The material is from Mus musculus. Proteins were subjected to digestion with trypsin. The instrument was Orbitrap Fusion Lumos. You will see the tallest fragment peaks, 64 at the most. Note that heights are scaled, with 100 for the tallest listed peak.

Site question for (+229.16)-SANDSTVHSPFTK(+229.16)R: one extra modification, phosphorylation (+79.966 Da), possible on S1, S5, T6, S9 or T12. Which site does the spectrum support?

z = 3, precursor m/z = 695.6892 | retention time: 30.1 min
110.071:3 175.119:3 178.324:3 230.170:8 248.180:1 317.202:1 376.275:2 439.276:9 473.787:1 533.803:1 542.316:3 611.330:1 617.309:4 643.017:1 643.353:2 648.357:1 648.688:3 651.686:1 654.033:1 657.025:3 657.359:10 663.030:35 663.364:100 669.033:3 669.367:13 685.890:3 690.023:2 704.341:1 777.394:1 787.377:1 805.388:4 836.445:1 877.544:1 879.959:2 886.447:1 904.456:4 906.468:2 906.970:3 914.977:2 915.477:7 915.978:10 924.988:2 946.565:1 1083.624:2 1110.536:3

S9, not T6, is consistent with b6+ at 805.388 and b7+ at 904.456. Placement on S9 fits y5++ at 439.276 and y5+ at 877.544; placement on T12 does not. The signal assigned to b5+ at 704.341, b6+ at 805.388 and b7+ at 904.456 is compatible with S9 and not with S5. The peptide is (+229.16)-SANDSTVHS(+79.97)PFTK(+229.16)R, with the modification on S9.

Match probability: 99%
Annotated peaks:
y1+	175.119
y5+	877.544
y5++	439.276
b1+	317.202
b4+	617.309
b5+	704.341
b6+	805.388
b7+	904.456
y6-H3PO4+	946.565
y6-H3PO4++	473.787
y7-H3PO4+	1083.624
y7-H3PO4++	542.316
y10-H3PO4++	685.890
b6-H2O+	787.377
b7-H2O+	886.447
b9-H3PO4+	1110.536
a6+	777.394
precursor-H3PO4+++	663.030
imm. H	110.071
intact tag	230.170